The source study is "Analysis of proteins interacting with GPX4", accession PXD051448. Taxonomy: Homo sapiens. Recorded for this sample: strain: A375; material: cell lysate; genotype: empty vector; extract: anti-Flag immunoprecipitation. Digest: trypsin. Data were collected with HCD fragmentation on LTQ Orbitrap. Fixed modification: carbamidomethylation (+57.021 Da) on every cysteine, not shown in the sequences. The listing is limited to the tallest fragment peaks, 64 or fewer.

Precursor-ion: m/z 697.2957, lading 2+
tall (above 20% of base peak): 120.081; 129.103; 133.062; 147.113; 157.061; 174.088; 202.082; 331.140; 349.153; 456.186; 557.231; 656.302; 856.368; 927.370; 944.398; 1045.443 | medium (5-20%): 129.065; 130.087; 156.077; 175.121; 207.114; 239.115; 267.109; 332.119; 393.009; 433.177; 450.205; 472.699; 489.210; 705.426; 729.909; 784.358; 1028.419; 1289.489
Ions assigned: y1 +N 133.062; y4 +HEG 456.186; y5 +T 557.231; y6 +V 656.302; y7 +Q 784.358; y8 +C 944.398; y8 2+ 472.699; y9 +T 1045.443; b2 +NS 202.082; b3 +F 349.153; b4 +T 450.205; y8-NH3 927.370; y9-NH3 1028.419; b3-H2O 331.140; b3-NH3 332.119; b4-NH3 433.177; a2 174.088; internal TH 239.115; internal HE 267.109; imm(F) 120.081
Candidates, best first:
#1 NSFTCQVTHEGN, probability 0.99
Molecular formula: C56H84N18O22S
Precursor error: +2.9 ppm
Backbone bonds with an ion: 8 of 11
Measured neutral mass: 1392.577 Da
Order not shown by the fragments: N1-S2, H9-G11